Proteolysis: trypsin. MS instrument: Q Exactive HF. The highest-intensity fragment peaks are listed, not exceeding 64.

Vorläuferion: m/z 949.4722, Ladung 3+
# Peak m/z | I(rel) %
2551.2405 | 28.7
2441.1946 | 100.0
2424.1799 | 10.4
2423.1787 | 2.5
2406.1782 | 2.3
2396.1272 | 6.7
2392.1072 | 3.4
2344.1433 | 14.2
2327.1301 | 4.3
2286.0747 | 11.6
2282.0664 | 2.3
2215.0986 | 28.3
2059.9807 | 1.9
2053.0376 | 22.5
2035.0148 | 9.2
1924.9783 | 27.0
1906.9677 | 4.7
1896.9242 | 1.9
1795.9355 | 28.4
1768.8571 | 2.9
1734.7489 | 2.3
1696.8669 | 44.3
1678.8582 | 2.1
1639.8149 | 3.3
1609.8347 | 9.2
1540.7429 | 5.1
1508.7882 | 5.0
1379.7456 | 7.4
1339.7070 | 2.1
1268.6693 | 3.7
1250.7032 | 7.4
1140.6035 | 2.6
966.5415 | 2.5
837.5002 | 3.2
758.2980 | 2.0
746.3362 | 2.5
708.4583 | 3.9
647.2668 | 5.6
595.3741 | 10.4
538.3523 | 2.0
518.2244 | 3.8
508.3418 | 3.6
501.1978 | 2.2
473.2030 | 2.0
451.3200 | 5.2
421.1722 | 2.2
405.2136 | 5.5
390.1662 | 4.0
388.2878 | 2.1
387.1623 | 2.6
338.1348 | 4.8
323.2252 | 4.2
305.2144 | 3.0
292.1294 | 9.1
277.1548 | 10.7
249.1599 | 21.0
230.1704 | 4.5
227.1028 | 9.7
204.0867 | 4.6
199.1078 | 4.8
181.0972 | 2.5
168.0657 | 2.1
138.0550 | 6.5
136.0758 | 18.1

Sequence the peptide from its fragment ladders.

A neutral mass of 2845.395 Da follows from the precursor at m/z 949.4722 with charge 3+.

For the y series, read from the C-terminus and start from water plus a proton (19.018):
y1 451.3200: +432.3022 = K(+304.21)
y2 508.3418: +57.0218 = G
y3 595.3741: +87.0323 = S
y4 708.4583: +113.0842 = L/I
y5 837.5002: +129.0419 = E
y6 966.5415: +129.0413 = E
y8 1250.7032: +284.1617 = tentatively Q + R, order unknown
y9 1379.7456: +129.0424 = E
y10 1508.7882: +129.0426 = E
y11 1609.8347: +101.0465 = T
y12 1696.8669: +87.0322 = S
y13 1795.9355: +99.0686 = V
y14 1924.9783: +129.0428 = E
y15 2053.0376: +128.0593 = Q
The gap from the last y ion to the whole peptide (MH+) is 793.36, which corresponds to a gap of unknown composition

b-ion ladder, read starting at the N-terminus, from a single proton (1.007):
b2 277.1548: +276.1475 = tentatively L/I + Y, order unknown
b3 405.2136: +128.0588 = Q

Across the two ladders, b 405.2136 to the complement of y 2053.0376: 389.16 = a gap of unknown composition

Putting the steps together: <276.1475>Q<389.16>QEVSTEE<284.1617>EELSGK[+304.2071]. This is not a full sequence. L stands for leucine or isoleucine, which have the same mass.

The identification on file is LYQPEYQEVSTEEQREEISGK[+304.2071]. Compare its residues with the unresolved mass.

276.1475: LY, 276.147 by calculation
389.16: PEY, 389.159 by calculation
284.1617: QR, 284.160 by calculation
Its calculated mass is 2845.394 Da, and the precursor gives 2845.395.

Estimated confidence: secure, 99%
Ions assigned: 1696.8669: y12+, 1795.9355: y13+, 1924.9783: y14+, 2053.0376: y15+, 249.1599: a2+, 136.0758: imm(Y), 277.1548: b2+, 2424.1799: y18-H2O+, 595.3741: y3+, 227.1028: internal PE, 1609.8347: y11+, 2035.0148: y15-H2O+, 292.1294: internal YQ, 1250.7032: y8+, 1379.7456: y9+, 647.2668: internal PEYQE, 405.2136: b3+, 451.3200: y1+, 1508.7882: y10+, 199.1078: internal PE-CO, 1906.9677: y14-H2O+, 2327.1301: y17-H2O+, 390.1662: internal PEY, 708.4583: y4+, 518.2244: internal YQPE, 508.3418: y2+, 837.5002: y5+, 305.2144: cleaved tag, 966.5415: y6+, 746.3362: internal PEYQEV, 421.1722: internal EYQ, 1678.8582: y12-H2O+